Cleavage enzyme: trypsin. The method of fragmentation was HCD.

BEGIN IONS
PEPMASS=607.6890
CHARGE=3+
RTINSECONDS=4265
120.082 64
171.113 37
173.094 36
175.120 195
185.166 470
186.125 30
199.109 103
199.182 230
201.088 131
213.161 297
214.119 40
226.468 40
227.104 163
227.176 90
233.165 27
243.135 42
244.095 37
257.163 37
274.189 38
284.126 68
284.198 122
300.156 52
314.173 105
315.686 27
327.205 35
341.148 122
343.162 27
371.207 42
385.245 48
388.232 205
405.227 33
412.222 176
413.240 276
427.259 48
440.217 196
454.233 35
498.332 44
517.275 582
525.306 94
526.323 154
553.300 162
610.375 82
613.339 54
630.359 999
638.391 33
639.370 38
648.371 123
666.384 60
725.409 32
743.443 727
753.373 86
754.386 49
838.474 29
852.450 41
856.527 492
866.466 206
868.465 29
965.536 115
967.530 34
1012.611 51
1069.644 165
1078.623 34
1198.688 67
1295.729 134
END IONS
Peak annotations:
- 175.120: y1 +R
- 274.189: y2 +V
- 388.232: y3 +N
- 517.275: y4 +E
- 630.359: y5 +L
- 315.686: y5^2
- 743.443: y6 +L
- 856.527: y7 +L
- 1012.611: y9 +GV
- 1069.644: y10 +G
- 1198.688: y11 +E
- 1295.729: y12 +P
- 648.371: y12^2
- 213.161: b2 +LV
- 284.198: b3 +A
- 413.240: b4 +E
- 526.323: b5 +I
- 866.466: b9
- 965.536: b10 +V
- 1078.623: b11 +L
- 257.163: y2-NH3
- 371.207: y3-NH3
- 613.339: y5-NH3
- 639.370: y12-H2O^2
- 185.166: a2
- 385.245: a4
- 498.332: a5
- 838.474: a9
- 171.113: internal VA
- 173.094: internal AE-CO
- 186.125: internal NV-CO
- 199.109: internal PE-CO
- 199.182: internal LL-CO
- 201.088: internal AE
- 214.119: internal NV
- 227.104: internal PE
- 227.176: internal LL
- 243.135: internal EI
- 244.095: internal EN
- 284.126: internal PEG
- 300.156: internal VAE
- 314.173: internal AEI
- 327.205: internal GGVL
- 341.148: internal PEGG
- 343.162: internal ENV
- 440.217: internal PEGGV
- 553.300: internal PEGGVL
Interpretation: LVAEIPEGGVLLLENVR [almost certain]
Molecular formula: C82H141N21O25
Precursor mass error: +2.4 ppm
Explained intensity: 89%
Cleavages seen: 15 of 16
Measured neutral mass: 1820.045 Da